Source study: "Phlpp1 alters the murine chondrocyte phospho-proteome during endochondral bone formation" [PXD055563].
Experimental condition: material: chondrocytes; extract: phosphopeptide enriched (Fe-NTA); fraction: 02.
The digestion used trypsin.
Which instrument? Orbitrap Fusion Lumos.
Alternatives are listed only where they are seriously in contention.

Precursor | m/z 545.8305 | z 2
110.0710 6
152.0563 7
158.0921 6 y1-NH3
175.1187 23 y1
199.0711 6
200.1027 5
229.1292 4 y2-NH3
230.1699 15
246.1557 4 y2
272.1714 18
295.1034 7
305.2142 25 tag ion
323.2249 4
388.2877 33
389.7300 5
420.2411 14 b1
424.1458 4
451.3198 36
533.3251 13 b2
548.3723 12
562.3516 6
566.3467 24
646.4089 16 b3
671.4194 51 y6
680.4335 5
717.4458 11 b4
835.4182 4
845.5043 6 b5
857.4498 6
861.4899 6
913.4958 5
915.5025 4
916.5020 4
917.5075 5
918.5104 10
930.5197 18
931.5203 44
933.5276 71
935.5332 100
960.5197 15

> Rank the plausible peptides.
[+304.2071]-DLIAQAR
Confidence: high, 90%
Lower-ranked matches: [+304.2071]-DLLAQAR [very low, 5%]
Mass alone cannot separate the I and L versions.

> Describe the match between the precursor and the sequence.
Theory gives m/z 545.8306; the error is then -0.2 ppm.

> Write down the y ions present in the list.
y1, y2 and y6.